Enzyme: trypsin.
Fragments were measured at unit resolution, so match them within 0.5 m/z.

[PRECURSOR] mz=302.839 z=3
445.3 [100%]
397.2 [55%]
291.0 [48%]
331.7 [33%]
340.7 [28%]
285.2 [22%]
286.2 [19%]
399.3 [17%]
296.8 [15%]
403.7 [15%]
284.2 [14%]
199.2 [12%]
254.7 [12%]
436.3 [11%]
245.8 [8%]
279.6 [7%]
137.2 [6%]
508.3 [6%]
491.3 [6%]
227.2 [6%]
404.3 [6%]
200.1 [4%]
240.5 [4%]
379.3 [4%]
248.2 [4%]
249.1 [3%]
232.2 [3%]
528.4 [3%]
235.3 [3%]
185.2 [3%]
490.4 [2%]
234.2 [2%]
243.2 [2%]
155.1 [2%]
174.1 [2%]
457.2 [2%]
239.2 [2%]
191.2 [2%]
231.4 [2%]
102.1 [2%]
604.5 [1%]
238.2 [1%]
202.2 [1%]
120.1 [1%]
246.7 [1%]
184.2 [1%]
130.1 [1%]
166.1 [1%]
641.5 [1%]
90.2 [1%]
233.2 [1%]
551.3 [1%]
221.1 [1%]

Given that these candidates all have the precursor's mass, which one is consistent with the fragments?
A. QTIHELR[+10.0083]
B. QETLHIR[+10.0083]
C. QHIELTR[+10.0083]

C; QHIELTR[+10.0083].

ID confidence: 99%
Annotated peaks: 185.2 (y1+), 245.8 (b4-H2O++), 248.2 (b2-H2O+), 254.7 (b4++), 379.3 (b3+), 399.3 (y3+), 491.3 (b4-NH3+), 508.3 (b4+), 528.4 (y4+)